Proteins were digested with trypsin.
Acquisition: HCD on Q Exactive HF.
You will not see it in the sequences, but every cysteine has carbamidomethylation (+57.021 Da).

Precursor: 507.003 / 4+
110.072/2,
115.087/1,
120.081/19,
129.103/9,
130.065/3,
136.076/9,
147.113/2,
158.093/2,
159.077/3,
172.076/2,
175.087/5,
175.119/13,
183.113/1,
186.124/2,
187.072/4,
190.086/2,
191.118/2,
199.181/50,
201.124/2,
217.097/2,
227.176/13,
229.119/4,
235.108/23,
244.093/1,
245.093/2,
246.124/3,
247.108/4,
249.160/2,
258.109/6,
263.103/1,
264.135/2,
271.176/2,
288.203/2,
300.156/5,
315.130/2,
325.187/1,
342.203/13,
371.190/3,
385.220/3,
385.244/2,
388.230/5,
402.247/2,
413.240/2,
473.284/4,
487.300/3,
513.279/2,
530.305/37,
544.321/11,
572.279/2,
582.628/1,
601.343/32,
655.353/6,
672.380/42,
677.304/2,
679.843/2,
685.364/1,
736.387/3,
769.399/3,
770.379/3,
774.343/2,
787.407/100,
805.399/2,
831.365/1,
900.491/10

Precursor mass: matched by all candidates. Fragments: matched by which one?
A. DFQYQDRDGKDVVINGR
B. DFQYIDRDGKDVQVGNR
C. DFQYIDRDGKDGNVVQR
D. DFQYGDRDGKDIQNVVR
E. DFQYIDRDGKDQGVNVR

Answer: E

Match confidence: high, 99%
Marked peaks: 175.12 = y1 +R; 388.23 = y3 +NV; 487.30 = y4 +V; 544.32 = y5 +G; 672.38 = y6 +Q; 787.41 = y7 +D; 679.84 = y12^2; 736.39 = y13^2 +I; 263.10 = b2 +DF; 677.30 = b11^2; 158.09 = y1-NH3; 655.35 = y6-NH3; 769.40 = y7-H2O; 770.38 = y7-NH3; 245.09 = b2-H2O; 235.11 = a2; 186.12 = int(GK); 201.12 = int(ID-CO); 229.12 = int(ID); 244.09 = int(DQ); 385.22 = int(IDR); 120.08 = imm(F); 136.08 = imm(Y)
Probably co-isolated: LLDAAGANLR [z=2] - 227.18 = b2; 288.20 = y2; 342.20 = b3; 402.25 = y3; 413.24 = b4; 473.28 = y4; 530.31 = y5; 601.34 = y6; 900.49 = y9